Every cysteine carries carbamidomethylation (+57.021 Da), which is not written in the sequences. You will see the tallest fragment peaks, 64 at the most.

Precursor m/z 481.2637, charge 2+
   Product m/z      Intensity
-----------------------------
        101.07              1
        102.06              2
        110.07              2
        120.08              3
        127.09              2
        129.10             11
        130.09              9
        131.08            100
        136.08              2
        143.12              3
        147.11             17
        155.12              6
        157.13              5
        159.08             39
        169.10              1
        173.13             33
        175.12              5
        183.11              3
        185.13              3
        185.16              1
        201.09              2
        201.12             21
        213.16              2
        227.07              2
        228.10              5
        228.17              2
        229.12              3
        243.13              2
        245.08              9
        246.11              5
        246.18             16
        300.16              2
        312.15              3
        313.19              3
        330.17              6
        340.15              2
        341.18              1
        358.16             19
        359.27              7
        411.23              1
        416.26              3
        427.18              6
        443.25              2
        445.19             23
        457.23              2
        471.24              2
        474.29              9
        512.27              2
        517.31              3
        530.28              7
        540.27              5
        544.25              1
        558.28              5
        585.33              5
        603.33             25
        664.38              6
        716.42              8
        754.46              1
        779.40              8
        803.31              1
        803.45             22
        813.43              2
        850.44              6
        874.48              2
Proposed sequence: SASIEDIVK
Confidence in the match: very high, 99%
Next best: n/a
Formula: C41H72N10O16
Mass error: +0.1 ppm
Residues the ladder does not order: none
Assignments: 102.06 is immonium E; 129.10 is y1-H2O; 130.09 is y1-NH3; 131.08 is a2; 147.11 is y1; 159.08 is b2; 173.13 is internal SI-CO; 183.11 is internal SI-H2O; 185.16 is internal IV-CO; 201.12 is internal SI; 213.16 is internal IV; 227.07 is internal ED-H2O; 228.10 is b3-H2O; 228.17 is y2-H2O; 229.12 is internal DI; 243.13 is internal IE; 245.08 is internal ED; 246.11 is b3; 246.18 is y2; 312.15 is internal SIE-H2O; 330.17 is internal SIE; 340.15 is internal IED-H2O; 341.18 is b4-H2O; 358.16 is internal IED; 359.27 is y3; 445.19 is internal SIED; 457.23 is internal EDIV; 471.24 is internal IEDI; 474.29 is y4; 585.33 is y5-H2O; 603.33 is y5; 716.42 is y6; 803.45 is y7; 874.48 is y8

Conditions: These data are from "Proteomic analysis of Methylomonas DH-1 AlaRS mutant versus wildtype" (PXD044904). Species sampled: Methylomonas sp. Sample details: strain: DH-1; material: cells; medium: nitrate mineral salts medium with 20% methane. Proteins were subjected to digestion with trypsin. These are HCD spectra acquired on Q Exactive Plus.